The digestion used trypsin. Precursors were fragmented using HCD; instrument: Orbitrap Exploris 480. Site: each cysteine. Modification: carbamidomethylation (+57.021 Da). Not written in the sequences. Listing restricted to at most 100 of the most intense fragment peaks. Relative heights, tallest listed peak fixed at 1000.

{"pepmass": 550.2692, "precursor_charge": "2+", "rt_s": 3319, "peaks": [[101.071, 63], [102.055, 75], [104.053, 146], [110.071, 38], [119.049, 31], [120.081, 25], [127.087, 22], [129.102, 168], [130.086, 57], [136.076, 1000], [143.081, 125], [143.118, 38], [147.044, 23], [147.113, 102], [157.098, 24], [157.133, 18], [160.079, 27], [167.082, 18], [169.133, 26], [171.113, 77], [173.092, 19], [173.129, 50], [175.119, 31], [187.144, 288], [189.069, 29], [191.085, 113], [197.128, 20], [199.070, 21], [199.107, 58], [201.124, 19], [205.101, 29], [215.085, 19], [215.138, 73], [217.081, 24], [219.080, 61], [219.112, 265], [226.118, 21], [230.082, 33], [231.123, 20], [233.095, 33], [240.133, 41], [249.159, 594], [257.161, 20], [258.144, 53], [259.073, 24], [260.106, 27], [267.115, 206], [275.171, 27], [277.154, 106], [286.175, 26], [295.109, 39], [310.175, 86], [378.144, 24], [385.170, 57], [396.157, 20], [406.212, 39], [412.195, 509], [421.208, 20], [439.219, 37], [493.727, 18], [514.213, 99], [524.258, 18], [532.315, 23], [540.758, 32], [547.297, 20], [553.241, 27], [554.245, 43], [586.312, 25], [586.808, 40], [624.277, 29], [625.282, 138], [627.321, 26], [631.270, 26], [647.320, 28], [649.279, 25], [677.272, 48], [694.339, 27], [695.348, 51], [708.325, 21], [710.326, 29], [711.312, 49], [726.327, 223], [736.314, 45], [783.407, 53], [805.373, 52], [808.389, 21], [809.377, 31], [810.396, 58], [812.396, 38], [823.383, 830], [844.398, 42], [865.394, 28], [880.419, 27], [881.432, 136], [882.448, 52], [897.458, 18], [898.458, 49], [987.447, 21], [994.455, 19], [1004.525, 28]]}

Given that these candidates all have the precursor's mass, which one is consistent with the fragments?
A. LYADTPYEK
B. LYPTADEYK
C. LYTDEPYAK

B, namely LYPTADEYK.

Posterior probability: 99%
Marked peaks:
- 147.11: y1
- 310.18: y2
- 439.22: y3
- 554.25: y4
- 625.28: y5
- 726.33: y6
- 823.38: y7
- 412.20: y7^2+
- 493.73: y8^2+
- 277.15: b2
- 129.10: y1-H2O
- 130.09: y1-NH3
- 421.21: y3-H2O
- 708.33: y6-H2O
- 805.37: y7-H2O
- 249.16: a2
- 171.11: internal PT-CO
- 173.09: internal TA
- 199.11: internal PT
- 385.17: internal PTAD
- 514.21: internal PTADE
- 677.27: internal PTADEY
- 102.06: immonium E
- 136.08: immonium Y
Further peaks fit a co-eluting peptide: YMTIAVEKHEEGPSAM[+15.9949]MQK/4 at m/z 549.76, with y2 275.17, b2 295.11, b3 396.16, y3 406.21, y6 711.31, b7 808.39, y8 865.39